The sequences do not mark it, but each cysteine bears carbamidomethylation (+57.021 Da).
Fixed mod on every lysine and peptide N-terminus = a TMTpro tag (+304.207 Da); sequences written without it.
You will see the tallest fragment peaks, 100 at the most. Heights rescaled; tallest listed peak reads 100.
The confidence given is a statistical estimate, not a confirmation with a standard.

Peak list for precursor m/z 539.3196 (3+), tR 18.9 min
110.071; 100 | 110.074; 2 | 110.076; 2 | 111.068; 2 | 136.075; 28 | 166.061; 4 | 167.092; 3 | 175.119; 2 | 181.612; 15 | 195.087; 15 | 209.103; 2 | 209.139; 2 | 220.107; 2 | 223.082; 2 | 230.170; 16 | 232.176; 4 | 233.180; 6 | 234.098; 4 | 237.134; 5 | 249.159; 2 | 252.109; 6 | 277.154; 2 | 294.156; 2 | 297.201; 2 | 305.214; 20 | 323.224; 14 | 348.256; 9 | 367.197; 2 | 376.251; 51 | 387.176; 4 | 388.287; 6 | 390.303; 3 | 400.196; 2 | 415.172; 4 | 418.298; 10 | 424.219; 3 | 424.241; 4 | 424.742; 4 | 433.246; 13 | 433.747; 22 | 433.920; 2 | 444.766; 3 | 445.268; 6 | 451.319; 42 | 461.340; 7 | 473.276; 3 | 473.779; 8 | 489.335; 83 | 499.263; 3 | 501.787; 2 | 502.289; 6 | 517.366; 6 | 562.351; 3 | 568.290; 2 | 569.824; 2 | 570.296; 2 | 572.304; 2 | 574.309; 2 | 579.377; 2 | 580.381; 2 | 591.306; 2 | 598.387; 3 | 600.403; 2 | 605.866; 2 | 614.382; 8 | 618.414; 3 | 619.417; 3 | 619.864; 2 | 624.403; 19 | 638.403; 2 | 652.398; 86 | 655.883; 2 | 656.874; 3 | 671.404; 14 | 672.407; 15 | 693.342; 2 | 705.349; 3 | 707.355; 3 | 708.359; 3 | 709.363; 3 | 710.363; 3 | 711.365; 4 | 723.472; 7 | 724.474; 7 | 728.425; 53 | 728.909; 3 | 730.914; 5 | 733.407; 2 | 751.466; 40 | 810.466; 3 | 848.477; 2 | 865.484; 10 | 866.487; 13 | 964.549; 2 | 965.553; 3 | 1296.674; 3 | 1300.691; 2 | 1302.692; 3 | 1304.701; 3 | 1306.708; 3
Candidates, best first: {"ALYVHGGYK": "99%"}
Modifications: only the fixed ones | Elemental formula: C64[13C]14H120N14[15N]4O18 | Matched intensity: 69% | Bond coverage: 8 of 8 | Protein: Attractin (ATRN, O75882) | Protein positions: 513-521 | Neutral mass: 1614.937 Da
Assigned peaks: 110.071 = imm H | 652.398 = b3 | 489.335 = b2 | 728.425 = y4 | 376.251 = b1 | 451.319 = y1 | 751.466 = b4 | 136.075 = imm Y | 305.214 = intact tag | 624.403 = a3 | 195.087 = int(HG) | 671.404 = y3 | 433.246 = y5++ | 865.484 = y5 | 348.256 = a1 | 614.382 = y2 | 461.340 = a2 | 723.472 = a4 | 252.109 = int(HGG) | 237.134 = int(VH) | 415.172 = int(HGGY) | 167.092 = int(HG-CO) | 444.766 = b5++ | 473.276 = b6++ | 501.787 = b7++ | 277.154 = int(LY) | 400.196 = int(YVH) | 294.156 = int(VHG) | 574.309 = b8-H2O++ | 209.139 = int(VH-CO) | 249.159 = int(LY-CO) | 964.549 = y6

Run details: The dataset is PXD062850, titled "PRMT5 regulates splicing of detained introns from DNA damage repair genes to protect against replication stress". The sample comes from Homo sapiens. Recorded for this sample: material: Merkel cell carcinoma cells. Enzymatic digestion was performed using trypsin. These are HCD spectra acquired on Orbitrap Eclipse.